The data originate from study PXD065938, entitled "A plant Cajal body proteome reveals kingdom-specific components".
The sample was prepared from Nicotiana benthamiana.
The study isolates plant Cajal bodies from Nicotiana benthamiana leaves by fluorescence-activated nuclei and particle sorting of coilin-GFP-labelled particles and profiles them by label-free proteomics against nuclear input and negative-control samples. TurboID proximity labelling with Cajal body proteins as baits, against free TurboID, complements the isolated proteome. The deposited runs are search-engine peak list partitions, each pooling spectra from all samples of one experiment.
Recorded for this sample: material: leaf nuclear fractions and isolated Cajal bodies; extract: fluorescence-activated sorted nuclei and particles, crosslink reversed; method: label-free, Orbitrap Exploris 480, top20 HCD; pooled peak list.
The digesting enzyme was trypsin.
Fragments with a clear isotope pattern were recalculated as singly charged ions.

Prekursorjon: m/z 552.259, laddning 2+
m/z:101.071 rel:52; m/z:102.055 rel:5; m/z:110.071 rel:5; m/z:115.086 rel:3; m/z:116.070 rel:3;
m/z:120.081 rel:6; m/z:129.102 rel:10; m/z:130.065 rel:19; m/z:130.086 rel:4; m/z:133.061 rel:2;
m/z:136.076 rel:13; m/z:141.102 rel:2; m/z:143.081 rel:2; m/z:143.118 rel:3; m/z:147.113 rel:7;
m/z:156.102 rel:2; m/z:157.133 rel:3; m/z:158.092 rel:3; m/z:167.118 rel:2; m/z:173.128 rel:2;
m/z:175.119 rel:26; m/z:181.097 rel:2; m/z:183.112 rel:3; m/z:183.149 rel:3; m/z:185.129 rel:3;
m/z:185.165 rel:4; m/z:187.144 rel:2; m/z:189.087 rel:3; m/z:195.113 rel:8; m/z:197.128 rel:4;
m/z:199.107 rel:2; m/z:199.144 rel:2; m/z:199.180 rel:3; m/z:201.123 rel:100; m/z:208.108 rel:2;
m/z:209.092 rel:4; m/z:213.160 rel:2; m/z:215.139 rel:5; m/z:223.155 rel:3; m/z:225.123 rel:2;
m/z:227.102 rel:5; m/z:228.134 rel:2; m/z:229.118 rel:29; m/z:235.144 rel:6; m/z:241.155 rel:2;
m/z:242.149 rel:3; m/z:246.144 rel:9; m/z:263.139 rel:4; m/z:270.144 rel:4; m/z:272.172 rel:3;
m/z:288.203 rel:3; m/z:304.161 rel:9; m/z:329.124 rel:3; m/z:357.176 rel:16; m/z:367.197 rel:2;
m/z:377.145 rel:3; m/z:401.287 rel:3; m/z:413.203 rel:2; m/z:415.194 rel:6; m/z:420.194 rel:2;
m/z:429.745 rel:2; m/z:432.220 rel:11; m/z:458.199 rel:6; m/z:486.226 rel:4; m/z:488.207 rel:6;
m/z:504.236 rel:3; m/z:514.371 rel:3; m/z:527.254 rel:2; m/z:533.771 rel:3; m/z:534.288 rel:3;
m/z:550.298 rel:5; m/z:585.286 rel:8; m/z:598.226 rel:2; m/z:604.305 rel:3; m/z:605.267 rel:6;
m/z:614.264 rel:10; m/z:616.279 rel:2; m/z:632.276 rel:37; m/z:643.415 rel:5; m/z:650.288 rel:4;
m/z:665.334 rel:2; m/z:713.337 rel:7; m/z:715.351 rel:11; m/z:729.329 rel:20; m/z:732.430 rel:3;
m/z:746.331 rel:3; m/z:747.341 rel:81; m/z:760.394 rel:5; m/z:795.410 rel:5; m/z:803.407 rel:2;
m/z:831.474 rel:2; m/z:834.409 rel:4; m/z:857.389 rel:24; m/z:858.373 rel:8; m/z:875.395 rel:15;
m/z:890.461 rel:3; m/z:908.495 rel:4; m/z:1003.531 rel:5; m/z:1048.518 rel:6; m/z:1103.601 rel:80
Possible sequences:
1) ELNEQWER [75%]
2) ELNEWQER [15%]
These differ by one swap of neighbours.
Fragment assignments (first sequence):
  175.12 y1
  304.16 y2
  747.34 y5
  357.18 b3
  158.09 y1-NH3
  729.33 y5-H2O
  225.12 b2-H2O
  102.06 a1
  215.14 a2
  101.07 imm(Q)